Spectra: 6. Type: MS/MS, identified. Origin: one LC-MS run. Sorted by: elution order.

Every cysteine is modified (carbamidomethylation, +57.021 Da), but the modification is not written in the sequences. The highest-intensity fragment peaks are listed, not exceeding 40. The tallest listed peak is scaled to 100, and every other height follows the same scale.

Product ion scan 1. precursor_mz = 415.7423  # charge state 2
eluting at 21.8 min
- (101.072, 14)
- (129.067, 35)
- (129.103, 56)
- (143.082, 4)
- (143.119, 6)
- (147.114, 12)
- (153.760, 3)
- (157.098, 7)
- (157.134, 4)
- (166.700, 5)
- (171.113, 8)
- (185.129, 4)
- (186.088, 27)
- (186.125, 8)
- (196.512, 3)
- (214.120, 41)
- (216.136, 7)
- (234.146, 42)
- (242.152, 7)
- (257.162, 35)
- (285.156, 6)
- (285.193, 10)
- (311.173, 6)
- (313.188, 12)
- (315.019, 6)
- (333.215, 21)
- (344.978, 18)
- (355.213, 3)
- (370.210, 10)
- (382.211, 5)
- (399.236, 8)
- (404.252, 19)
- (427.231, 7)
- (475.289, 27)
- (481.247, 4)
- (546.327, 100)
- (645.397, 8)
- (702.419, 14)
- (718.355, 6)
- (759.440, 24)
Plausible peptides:
- AGGVAAAVSK: 99%
Labelled peaks:
m/z 147.11: y1+
m/z 234.15: y2+
m/z 333.22: y3+
m/z 404.25: y4+
m/z 475.29: y5+
m/z 546.33: y6+
m/z 645.40: y7+
m/z 702.42: y8+
m/z 759.44: y9+
m/z 129.07: b2+
m/z 186.09: b3+
m/z 285.16: b4+
m/z 427.23: b6+
m/z 129.10: y1-H2O+
m/z 216.14: y2-H2O+
m/z 101.07: a2+
m/z 257.16: a4+
m/z 399.24: a6+
m/z 143.08: internal-AA
m/z 143.12: internal-VA-CO
m/z 157.10: internal-GV
m/z 171.11: internal-VA
m/z 214.12: internal-GGV
m/z 242.15: internal-VAA
m/z 313.19: internal-VAAA

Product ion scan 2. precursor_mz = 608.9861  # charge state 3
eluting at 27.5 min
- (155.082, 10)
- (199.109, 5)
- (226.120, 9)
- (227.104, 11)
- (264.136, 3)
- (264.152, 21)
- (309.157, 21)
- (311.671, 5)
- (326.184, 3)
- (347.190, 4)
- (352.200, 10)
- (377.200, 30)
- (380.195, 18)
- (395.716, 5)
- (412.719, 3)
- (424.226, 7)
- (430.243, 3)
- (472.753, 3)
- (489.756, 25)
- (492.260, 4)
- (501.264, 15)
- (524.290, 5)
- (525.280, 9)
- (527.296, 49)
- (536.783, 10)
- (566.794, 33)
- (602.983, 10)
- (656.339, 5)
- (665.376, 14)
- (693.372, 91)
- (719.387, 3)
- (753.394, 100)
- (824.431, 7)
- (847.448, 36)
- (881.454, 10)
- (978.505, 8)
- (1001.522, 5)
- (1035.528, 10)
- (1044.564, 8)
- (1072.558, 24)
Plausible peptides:
- ARPEAPAPGPGAPEPPSAR: 99%
Labelled peaks:
m/z 430.24: y4+
m/z 527.30: y5+
m/z 264.15: y5++
m/z 656.34: y6+
m/z 753.39: y7+
m/z 377.20: y7++
m/z 824.43: y8+
m/z 412.72: y8++
m/z 881.45: y9+
m/z 978.51: y10+
m/z 489.76: y10++
m/z 1035.53: y11+
m/z 566.79: y12++
m/z 525.28: b5+
m/z 311.67: b6++
m/z 693.37: b7+
m/z 347.19: b7++
m/z 395.72: b8++
m/z 847.45: b9+
m/z 424.23: b9++
m/z 472.75: b10++
m/z 1001.52: b11+
m/z 501.26: b11++
m/z 1072.56: b12+
m/z 536.78: b12++
m/z 492.26: b11-H2O++
m/z 665.38: a7+
m/z 1044.56: a12+
m/z 602.98: precursor-H2O+++
m/z 155.08: internal-PG
m/z 199.11: internal-PE-CO
m/z 226.12: internal-APG
m/z 227.10: internal-PE
m/z 309.16: internal-PGPG
m/z 380.20: internal-PGPGA

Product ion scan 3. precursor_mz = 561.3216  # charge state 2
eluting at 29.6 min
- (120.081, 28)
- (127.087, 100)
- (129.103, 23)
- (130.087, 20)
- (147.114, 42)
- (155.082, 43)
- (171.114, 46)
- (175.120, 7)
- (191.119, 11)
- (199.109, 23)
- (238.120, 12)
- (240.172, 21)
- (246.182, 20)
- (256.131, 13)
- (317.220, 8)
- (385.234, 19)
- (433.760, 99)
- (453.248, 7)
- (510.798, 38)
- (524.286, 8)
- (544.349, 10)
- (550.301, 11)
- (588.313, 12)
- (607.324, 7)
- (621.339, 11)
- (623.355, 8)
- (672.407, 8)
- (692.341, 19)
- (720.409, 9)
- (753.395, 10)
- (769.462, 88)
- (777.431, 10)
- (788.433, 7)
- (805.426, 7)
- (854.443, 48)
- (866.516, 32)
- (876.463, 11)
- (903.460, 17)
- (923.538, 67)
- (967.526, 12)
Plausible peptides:
- TPGPPQNLAVK: 99%
Labelled peaks:
m/z 147.11: y1+
m/z 246.18: y2+
m/z 317.22: y3+
m/z 544.35: y5+
m/z 672.41: y6+
m/z 769.46: y7+
m/z 385.23: y7++
m/z 866.52: y8+
m/z 433.76: y8++
m/z 923.54: y9+
m/z 510.80: y10++
m/z 199.11: b2+
m/z 256.13: b3+
m/z 692.34: b7+
m/z 805.43: b8+
m/z 876.46: b9+
m/z 129.10: y1-H2O+
m/z 130.09: y1-NH3+
m/z 238.12: b3-H2O+
m/z 171.11: a2+
m/z 777.43: a8+
m/z 127.09: internal-PG-CO
m/z 155.08: internal-PG
m/z 453.25: internal-PQNL
m/z 524.29: internal-PQNLA
m/z 550.30: internal-PPQNL
m/z 621.34: internal-PPQNLA
m/z 623.36: internal-PQNLAV

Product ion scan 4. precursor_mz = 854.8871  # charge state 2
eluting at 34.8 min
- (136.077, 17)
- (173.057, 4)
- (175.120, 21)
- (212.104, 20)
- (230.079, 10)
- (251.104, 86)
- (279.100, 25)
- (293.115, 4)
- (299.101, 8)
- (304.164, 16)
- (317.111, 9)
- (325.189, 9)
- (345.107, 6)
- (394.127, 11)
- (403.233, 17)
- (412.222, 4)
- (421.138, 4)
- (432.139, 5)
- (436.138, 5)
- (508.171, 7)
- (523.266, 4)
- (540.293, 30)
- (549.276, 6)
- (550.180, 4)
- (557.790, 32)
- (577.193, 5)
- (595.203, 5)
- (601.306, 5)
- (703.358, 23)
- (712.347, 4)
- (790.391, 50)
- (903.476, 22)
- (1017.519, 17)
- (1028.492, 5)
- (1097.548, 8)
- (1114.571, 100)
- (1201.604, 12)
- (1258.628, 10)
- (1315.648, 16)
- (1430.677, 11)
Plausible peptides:
- DYDGGSPNLSYHVER: 99%
Labelled peaks:
m/z 175.12: y1+
m/z 304.16: y2+
m/z 403.23: y3+
m/z 540.29: y4+
m/z 703.36: y5+
m/z 790.39: y6+
m/z 903.48: y7+
m/z 1017.52: y8+
m/z 1114.57: y9+
m/z 557.79: y9++
m/z 1201.60: y10+
m/z 601.31: y10++
m/z 1258.63: y11+
m/z 1315.65: y12+
m/z 1430.68: y13+
m/z 279.10: b2+
m/z 394.13: b3+
m/z 508.17: b5+
m/z 595.20: b6+
m/z 523.27: y4-NH3+
m/z 1097.55: y9-NH3+
m/z 549.28: y9-NH3++
m/z 577.19: b6-H2O+
m/z 251.10: a2+
m/z 173.06: internal-DG
m/z 212.10: internal-PN
m/z 230.08: internal-DGG
m/z 317.11: internal-DGGS
m/z 325.19: internal-PNL
m/z 412.22: internal-SPNL
m/z 712.35: internal-PNLSYH
m/z 136.08: Imm-Y

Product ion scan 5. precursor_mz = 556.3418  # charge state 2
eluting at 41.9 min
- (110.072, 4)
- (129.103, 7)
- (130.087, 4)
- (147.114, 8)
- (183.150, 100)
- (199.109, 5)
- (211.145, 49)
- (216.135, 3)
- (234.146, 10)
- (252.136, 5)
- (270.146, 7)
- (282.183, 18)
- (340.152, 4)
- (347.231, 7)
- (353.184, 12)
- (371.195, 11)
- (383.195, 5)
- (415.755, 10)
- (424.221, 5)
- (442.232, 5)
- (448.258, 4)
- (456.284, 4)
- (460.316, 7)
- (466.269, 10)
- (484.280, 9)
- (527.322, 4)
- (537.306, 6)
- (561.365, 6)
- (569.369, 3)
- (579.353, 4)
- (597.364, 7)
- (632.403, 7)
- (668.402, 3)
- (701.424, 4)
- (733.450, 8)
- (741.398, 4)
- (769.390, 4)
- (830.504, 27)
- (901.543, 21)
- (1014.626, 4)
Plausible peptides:
- PIAPTATLLSK: 99%
Labelled peaks:
m/z 147.11: y1+
m/z 234.15: y2+
m/z 347.23: y3+
m/z 460.32: y4+
m/z 561.37: y5+
m/z 632.40: y6+
m/z 733.45: y7+
m/z 830.50: y8+
m/z 415.76: y8++
m/z 901.54: y9+
m/z 1014.63: y10+
m/z 211.15: b2+
m/z 282.18: b3+
m/z 129.10: y1-H2O+
m/z 130.09: y1-NH3+
m/z 216.14: y2-H2O+
m/z 183.15: a2+
m/z 199.11: internal-PT
m/z 252.14: internal-APT-H2O
m/z 270.15: internal-APT
m/z 371.20: internal-PTAT
m/z 484.28: internal-PTATL
m/z 597.36: internal-PTATLL

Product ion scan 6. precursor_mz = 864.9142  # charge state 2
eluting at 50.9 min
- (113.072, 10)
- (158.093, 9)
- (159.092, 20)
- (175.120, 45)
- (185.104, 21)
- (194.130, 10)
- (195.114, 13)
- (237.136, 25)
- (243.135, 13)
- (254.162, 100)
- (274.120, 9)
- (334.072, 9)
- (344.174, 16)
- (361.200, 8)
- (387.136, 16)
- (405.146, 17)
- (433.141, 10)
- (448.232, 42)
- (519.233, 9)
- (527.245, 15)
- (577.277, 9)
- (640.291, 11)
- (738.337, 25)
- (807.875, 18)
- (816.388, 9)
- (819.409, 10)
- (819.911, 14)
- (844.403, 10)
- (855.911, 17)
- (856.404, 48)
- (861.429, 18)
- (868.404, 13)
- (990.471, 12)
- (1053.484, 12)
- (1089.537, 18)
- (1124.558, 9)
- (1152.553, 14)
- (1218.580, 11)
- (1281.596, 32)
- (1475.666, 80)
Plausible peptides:
- PRPCEVENAVESWR: 99%
Labelled peaks:
m/z 175.12: y1+
m/z 361.20: y2+
m/z 448.23: y3+
m/z 577.28: y4+
m/z 861.43: y7+
m/z 990.47: y8+
m/z 1089.54: y9+
m/z 1218.58: y10+
m/z 1475.67: y12+
m/z 738.34: y12++
m/z 816.39: y13++
m/z 254.16: b2+
m/z 640.29: b5+
m/z 868.40: b7+
m/z 1053.48: b9+
m/z 527.25: b9++
m/z 1152.55: b10+
m/z 1281.60: b11+
m/z 158.09: y1-NH3+
m/z 344.17: y2-NH3+
m/z 844.40: y7-NH3+
m/z 807.88: y13-NH3++
m/z 237.14: b2-NH3+
m/z 1124.56: a10+
m/z 855.91: precursor-H2O++
m/z 856.40: precursor-NH3++
m/z 274.12: internal-SW
m/z 387.14: internal-PCE
m/z 159.09: Imm-W

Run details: Sample organism: Homo sapiens. The technique used to fragment the peptides was HCD.